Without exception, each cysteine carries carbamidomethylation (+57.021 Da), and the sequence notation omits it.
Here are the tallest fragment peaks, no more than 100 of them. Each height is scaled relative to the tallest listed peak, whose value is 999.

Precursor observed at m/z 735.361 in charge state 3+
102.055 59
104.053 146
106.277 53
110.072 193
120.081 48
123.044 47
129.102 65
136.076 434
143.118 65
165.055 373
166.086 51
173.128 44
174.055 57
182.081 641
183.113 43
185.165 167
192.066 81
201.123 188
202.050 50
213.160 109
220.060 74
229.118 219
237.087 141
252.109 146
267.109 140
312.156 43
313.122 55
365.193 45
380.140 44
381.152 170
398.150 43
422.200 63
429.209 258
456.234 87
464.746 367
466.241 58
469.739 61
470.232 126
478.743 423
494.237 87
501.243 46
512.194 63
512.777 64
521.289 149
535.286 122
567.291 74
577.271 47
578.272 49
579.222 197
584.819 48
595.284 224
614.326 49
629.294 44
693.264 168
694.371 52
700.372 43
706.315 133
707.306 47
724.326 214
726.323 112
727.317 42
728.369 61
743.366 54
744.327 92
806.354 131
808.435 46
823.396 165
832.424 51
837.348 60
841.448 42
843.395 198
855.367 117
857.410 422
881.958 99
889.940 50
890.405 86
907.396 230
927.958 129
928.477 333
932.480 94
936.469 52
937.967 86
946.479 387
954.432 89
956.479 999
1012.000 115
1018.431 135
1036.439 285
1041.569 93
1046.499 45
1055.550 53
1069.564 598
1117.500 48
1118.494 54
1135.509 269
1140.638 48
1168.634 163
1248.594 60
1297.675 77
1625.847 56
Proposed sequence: IDQTRENVLVETLNHEMY
ID confidence: 0.99
PTMs: none; Elemental formula: C94H150N26O33S; Theoretical neutral mass: 2203.0579 Da; Matched intensity: 65%; From protein: Amine oxidase [flavin-containing] B (MAOB, P27338); Location: 238-255
Ion assignments:
immonium E 102.055
immonium M 104.053
immonium H 110.072
immonium Y 136.076
y1 182.081
internal VL-CO 185.165
a2 201.123
internal VL 213.160
b2 229.118
internal NH 252.109
internal HE 267.109
y2 313.122
internal LNH 365.193
internal HEM-H2O 380.140
internal NHE 381.152
internal HEM 398.150
b7^2 429.209
internal TLNH 466.241
b8-H2O^2 469.739
b8-NH3^2 470.232
b8^2 478.743
internal LNHE 494.237
internal DQTR 501.243
internal NHEM 512.194
b9^2 535.286
y4 579.222
b10^2 584.819
b5 614.326
y5 693.264
b6 743.366
y6 806.354
b7 857.410
b15^2 881.958
y7 907.396
b16-NH3^2 937.967
b16^2 946.479
b8 956.479
b17^2 1012.000
y8-H2O 1018.431
y8 1036.439
a9 1041.569
b9 1069.564
y9-H2O 1117.500
y9-H2O isotope 1118.494
y9 1135.509
a10 1140.638
b10 1168.634
y10 1248.594
b11 1297.675
b14 1625.847

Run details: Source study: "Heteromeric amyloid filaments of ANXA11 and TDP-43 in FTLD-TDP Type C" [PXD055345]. Organism: Homo sapiens. Experimental condition: material: prefrontal cortex, sarkosyl-insoluble filament extract; clinical group: FTLD-TDP type C; extract: sarkosyl-insoluble, chymotrypsin digest; fraction: 3. Peptides were generated by digestion with chymotrypsin. MS2 spectra: HCD, acquired on Q Exactive Plus.